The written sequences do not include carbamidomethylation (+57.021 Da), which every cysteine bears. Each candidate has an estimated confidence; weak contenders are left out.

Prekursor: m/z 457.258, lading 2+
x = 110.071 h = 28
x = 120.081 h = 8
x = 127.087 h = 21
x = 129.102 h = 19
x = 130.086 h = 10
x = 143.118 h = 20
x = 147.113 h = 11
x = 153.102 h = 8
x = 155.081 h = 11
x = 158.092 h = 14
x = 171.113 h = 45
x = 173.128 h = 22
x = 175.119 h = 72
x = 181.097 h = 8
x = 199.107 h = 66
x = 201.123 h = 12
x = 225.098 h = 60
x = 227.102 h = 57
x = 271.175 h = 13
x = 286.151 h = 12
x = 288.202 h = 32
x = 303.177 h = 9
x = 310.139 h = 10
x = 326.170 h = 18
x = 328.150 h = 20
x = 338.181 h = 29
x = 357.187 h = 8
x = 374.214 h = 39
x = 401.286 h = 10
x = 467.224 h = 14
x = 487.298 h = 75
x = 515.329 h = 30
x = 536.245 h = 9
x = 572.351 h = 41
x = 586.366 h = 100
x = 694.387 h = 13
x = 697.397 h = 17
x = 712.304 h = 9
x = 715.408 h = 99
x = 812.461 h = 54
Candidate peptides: {"TPEVLAQR": 0.99}
Modifications: none
Monoisotopic mass: 912.5029 Da
Bonds covered: 7 of 7
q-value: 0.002
Measured neutral mass: 912.501 Da
Stretches of unproven order: none
Ion assignments: 158.092 -> y1-NH3, 171.113 -> a2, 175.119 -> y1, 181.097 -> b2-H2O, 199.107 -> b2, 227.102 -> internal PE, 286.151 -> y2-NH3, 303.177 -> y2, 310.139 -> b3-H2O, 326.170 -> internal PEV, 328.150 -> b3, 357.187 -> y3-NH3, 374.214 -> y3, 487.298 -> y4, 586.366 -> y5, 697.397 -> y6-H2O, 715.408 -> y6, 812.461 -> y7

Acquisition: The study's record names Spodoptera frugiperda and Trichoplusia ni. The protease used was trypsin. Where isotope peaks gave a fragment's charge, it was converted to its singly charged m/z.